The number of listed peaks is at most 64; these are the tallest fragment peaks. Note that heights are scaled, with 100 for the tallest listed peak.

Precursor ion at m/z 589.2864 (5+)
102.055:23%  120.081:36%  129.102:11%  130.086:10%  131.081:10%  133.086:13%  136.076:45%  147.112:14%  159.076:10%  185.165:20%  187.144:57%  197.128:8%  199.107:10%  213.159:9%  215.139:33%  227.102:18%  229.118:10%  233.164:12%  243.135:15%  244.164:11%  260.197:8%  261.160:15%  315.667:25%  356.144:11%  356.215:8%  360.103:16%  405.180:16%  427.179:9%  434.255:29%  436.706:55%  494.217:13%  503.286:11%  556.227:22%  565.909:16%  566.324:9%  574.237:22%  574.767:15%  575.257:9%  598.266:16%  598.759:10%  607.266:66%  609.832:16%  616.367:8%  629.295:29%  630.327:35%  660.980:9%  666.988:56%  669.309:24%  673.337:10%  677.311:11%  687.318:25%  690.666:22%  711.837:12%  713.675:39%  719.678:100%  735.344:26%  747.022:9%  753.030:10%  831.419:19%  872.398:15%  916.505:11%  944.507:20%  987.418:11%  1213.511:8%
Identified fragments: [(147.112, "y1"), (434.255, "y3"), (735.344, "y6"), (872.398, "y7"), (436.706, "y7^2"), (987.418, "y8"), (494.217, "y8^2"), (1213.511, "y10"), (607.266, "y10^2"), (405.180, "y10^3"), (629.295, "y16^3"), (666.988, "y17^3"), (690.666, "y18^3"), (719.678, "y19^3"), (215.139, "b2"), (574.237, "b5"), (687.318, "b6"), (129.102, "y1-H2O"), (130.086, "y1-NH3"), (598.266, "y10-H2O^2"), (598.759, "y10-NH3^2"), (197.128, "b2-H2O"), (556.227, "b5-H2O"), (669.309, "b6-H2O"), (187.144, "a2"), (131.081, "int SA-CO"), (159.076, "int SA"), (185.165, "int LV-CO"), (199.107, "int PE-CO"), (213.159, "int LV"), (227.102, "int PE"), (229.118, "int DL"), (243.135, "int IE"), (360.103, "int EDD"), (102.055, "immonium E")]
Ranking:
1) TIEDDLVSALVRSGC[+57.0215]IPEN[+0.9840]HGEDMRK - firm, 99%
Calculated monoisotopic mass: 2941.3910 Da
Backbone bonds with an ion: 13 of 25
Protein: Pseudouridylate synthase 1 homolog (PUS1, Q9Y606)
Residues: 111-136
Taxon: Homo sapiens
Residues the ladder does not order: T1-I2, E3-D5, V11-I16, P17-E18, G21-D23, M24-R25

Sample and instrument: The sample under study is from Homo sapiens. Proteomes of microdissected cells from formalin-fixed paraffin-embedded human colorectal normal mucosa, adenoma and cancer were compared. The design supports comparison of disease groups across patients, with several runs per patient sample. Recorded for this sample: material: colorectal tissue, microdissected cells (FFPE); clinical group: adenoma. The sample was digested using trypsin. Precursor fragmentation: HCD.